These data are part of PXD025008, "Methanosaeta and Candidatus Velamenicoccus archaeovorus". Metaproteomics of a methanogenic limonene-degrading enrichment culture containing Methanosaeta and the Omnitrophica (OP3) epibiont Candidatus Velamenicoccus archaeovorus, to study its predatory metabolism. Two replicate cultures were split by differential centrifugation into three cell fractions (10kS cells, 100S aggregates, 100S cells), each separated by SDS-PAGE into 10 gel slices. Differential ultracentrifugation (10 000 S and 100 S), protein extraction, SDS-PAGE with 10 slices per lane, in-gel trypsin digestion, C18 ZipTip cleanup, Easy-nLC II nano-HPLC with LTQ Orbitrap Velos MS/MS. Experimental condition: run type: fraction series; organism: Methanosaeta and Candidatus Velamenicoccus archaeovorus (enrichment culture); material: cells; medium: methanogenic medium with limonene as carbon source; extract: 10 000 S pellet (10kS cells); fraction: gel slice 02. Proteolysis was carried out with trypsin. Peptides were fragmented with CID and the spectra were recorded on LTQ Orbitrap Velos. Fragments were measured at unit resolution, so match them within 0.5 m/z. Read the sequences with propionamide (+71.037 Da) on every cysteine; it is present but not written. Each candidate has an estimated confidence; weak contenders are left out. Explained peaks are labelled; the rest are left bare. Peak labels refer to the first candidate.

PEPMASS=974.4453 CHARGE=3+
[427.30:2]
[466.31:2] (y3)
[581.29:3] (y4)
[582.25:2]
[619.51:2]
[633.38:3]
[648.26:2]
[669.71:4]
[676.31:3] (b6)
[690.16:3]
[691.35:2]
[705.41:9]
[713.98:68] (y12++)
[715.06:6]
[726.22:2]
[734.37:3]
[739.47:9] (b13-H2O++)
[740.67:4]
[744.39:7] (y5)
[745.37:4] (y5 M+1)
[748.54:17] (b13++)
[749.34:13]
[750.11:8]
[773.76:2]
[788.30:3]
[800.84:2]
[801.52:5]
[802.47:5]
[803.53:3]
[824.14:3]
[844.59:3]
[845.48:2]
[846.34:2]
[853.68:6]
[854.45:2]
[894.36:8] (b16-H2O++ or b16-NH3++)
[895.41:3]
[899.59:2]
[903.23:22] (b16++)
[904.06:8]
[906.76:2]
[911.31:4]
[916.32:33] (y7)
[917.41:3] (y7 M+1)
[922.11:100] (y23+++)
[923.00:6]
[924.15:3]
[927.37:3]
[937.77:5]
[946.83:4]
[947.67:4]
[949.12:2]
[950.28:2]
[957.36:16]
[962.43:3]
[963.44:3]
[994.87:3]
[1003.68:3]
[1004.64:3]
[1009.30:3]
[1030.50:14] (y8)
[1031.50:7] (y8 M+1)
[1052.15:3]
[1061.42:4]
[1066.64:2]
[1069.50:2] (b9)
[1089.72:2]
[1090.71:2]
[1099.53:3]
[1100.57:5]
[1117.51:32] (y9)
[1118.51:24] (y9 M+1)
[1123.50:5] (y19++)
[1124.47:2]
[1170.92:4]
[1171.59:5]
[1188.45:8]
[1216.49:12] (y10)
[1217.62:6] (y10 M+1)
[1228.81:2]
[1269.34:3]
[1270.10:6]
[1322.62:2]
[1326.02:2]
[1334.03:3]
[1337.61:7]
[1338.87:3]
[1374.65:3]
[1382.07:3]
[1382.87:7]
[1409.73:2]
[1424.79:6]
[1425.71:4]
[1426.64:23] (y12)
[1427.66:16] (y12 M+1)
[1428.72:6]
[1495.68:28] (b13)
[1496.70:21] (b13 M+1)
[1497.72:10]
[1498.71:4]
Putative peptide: ASPQYEDDYKNIAPLVSNN[Deamidated]GYDYQR (probable, 95%)
Modified residues: deamidation on N19
Calculated mass: 2920.3151 Da
Precursor mass error: -0.4 ppm
Intensity explained: 61%
Bond coverage: 11 of 24
Neutral mass: 2920.314 Da
Order not shown by the fragments: A1-S2, P3-E6, D7-Y9, K10-A13, P14-L15, N19-G20, Y23-R25